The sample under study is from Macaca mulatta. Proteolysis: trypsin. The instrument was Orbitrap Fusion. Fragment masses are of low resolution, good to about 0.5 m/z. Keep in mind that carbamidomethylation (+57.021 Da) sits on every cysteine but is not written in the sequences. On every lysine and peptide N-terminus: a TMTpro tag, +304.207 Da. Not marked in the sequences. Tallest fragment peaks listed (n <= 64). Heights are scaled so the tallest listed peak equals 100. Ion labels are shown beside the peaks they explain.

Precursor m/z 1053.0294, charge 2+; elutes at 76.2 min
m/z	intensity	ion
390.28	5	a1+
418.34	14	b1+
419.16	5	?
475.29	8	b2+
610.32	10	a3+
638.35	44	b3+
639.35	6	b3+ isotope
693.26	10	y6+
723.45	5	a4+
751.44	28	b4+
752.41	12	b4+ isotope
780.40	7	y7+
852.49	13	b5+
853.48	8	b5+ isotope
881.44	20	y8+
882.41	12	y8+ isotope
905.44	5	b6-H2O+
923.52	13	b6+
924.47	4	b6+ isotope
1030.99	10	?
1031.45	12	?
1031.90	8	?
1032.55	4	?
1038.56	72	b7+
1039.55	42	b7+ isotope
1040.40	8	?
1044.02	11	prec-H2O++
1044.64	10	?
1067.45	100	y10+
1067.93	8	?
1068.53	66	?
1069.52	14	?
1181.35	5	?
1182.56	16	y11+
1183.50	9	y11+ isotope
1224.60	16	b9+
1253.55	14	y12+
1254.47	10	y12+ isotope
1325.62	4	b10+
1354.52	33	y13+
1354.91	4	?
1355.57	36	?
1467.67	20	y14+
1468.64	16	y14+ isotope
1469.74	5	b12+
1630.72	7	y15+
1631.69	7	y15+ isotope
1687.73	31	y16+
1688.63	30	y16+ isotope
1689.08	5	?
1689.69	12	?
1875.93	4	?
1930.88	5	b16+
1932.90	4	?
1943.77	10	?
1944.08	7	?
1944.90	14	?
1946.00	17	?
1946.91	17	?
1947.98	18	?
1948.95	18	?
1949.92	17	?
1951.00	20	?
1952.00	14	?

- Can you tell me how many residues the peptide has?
  Peptide length = 17 residues.

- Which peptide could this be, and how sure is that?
  LGYITADGETSGSITCR
Reliability: very high

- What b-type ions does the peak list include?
  b1, b2, b3, b4, b5, b6, b7, b9, b10, b12 and b16.

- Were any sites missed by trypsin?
  The peptide contains none.